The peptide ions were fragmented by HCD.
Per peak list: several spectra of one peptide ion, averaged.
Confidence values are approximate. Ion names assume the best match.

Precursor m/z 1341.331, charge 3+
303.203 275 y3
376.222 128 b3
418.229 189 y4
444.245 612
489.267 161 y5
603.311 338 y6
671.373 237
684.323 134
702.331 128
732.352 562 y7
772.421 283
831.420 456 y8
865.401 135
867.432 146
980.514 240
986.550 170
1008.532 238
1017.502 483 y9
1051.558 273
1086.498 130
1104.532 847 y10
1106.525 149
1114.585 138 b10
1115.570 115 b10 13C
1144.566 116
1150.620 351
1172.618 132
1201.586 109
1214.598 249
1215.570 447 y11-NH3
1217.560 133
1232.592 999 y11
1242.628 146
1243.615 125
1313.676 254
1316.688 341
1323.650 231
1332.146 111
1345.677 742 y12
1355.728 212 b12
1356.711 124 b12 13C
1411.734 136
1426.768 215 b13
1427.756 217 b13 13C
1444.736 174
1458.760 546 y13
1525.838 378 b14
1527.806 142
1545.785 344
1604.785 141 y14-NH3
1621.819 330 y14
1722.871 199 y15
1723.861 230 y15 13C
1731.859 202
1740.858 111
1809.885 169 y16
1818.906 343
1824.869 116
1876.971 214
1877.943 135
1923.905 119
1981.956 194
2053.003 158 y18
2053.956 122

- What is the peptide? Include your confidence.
  #1 VIYPAGQKQEQLAVTNNDENSTYLIQSWVENADGVK (confidence 0.99)